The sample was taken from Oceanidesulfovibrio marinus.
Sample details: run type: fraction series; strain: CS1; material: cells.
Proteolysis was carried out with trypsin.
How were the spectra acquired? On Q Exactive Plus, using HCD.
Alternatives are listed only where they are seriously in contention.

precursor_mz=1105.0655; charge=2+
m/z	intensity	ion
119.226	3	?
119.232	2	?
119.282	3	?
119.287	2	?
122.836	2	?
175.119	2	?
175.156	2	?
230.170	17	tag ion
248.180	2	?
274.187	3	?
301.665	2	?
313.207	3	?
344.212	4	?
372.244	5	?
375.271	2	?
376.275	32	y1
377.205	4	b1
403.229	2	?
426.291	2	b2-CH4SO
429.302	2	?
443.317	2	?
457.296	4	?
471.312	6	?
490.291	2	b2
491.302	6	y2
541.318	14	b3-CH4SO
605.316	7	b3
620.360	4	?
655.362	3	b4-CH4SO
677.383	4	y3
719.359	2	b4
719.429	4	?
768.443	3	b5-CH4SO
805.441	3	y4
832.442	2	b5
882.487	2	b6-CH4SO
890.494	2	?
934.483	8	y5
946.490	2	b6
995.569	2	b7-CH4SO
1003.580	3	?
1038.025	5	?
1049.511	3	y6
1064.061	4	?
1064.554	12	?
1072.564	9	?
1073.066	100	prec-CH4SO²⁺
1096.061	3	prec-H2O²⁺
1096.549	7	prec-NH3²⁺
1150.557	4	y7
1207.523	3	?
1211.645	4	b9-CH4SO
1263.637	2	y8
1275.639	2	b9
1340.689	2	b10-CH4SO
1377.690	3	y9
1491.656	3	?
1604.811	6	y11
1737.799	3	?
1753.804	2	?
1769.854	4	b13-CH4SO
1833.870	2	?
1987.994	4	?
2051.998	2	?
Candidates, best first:
1. [TMT6plex]-M[Oxidation]LDNLNLTDEQWDK[TMT6plex]: 0.99
Formula: C90[13C]8H155N21[15N]2O32S
Error: +1.2 ppm
Intensity explained: 69%
Bonds covered: 13 of 13
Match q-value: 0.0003
Residues whose order the peaks leave open: none